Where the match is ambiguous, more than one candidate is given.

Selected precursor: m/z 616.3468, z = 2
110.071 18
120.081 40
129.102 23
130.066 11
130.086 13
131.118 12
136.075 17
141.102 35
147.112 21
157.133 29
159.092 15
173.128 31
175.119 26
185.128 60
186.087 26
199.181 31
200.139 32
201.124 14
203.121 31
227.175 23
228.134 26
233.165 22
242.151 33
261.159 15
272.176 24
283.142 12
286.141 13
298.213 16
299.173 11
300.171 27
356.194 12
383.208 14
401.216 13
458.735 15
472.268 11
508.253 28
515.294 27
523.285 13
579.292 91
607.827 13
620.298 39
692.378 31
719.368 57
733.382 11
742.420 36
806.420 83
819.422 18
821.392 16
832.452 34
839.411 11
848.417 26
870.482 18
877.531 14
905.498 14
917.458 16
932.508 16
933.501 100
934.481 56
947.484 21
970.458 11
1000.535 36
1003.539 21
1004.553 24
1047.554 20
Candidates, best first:
  LALQNIASM(+15.99)VR (prob. 90%)
PTMs: oxidation on M9
Formula: C52H94N16O16S
Monoisotopic mass: 1230.6754 Da
Matched intensity: 36%
Cleavages seen: 7 of 10
Order not shown by the fragments: L1-A2, S8-V10
Fragment assignments: y5 at 579.292; y7 at 806.420; b2 at 185.128; y8 at 934.481; y7-CH4SO at 742.420; y6 at 692.378; a2 at 157.133; y4 at 508.253; y5-CH4SO at 515.294; y1 at 175.119; y9 at 1047.554; y8-CH4SO at 870.482; y8-NH3 at 917.458; b3 at 298.213; y8-H2O(2+) at 458.735; prec-NH3(2+) at 607.827; b5-NH3 at 523.285; int LQN at 356.194; int NIA at 299.173

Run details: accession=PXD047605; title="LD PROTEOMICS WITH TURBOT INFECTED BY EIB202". Sample from Scophthalmus maximus. Sample conditions: material: liver lipid droplets; time: 48 hours post-injection; treatment: PBS injection (control). The protease used was trypsin. The mass spectrometer used was Q Exactive HF, with HCD as the fragmentation method.